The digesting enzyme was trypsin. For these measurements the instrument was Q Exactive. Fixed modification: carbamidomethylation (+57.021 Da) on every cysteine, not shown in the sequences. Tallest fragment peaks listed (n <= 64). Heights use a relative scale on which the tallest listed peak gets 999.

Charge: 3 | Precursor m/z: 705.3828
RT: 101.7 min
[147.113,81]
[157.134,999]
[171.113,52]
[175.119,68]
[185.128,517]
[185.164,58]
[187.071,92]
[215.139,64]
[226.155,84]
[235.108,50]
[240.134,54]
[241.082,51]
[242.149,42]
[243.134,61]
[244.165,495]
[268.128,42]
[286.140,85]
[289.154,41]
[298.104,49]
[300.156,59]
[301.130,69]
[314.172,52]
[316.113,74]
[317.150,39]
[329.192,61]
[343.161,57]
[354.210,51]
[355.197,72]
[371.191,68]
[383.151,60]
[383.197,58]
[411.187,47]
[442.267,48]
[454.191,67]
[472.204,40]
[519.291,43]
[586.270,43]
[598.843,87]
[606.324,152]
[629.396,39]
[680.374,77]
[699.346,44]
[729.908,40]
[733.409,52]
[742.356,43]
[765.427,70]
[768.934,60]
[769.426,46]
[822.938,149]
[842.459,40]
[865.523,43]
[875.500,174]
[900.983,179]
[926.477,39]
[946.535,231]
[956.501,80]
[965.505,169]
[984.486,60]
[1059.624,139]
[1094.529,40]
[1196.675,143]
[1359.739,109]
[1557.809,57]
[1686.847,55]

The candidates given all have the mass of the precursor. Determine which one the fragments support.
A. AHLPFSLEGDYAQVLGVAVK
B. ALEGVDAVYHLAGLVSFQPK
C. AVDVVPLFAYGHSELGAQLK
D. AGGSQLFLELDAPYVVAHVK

Answer: B
Count of matched b and y ions: 1 for A, 19 for B, 4 for C and 1 for D.

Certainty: very strong
Fragment ions: [(147.113, "y1"), (244.165, "y2"), (519.291, "y4"), (606.324, "y5"), (875.500, "y8"), (946.535, "y9"), (1059.624, "y10"), (1196.675, "y11"), (598.843, "y11++"), (1359.739, "y12"), (680.374, "y12++"), (729.908, "y13++"), (765.427, "y14++"), (822.938, "y15++"), (900.983, "y17++"), (965.505, "y18++"), (185.128, "b2"), (314.172, "b3"), (371.191, "b4"), (226.155, "y2-H2O"), (355.197, "y3-NH3"), (956.501, "y18-H2O++"), (157.134, "a2"), (171.113, "int. AV"), (187.071, "int. EG"), (215.139, "int. LE-CO"), (235.108, "int. SF"), (242.149, "int. LAG"), (243.134, "int. LE"), (268.128, "int. EGV-H2O"), (286.140, "int. EGV"), (300.156, "int. LEG"), (301.130, "int. YH"), (343.161, "int. GVDA")]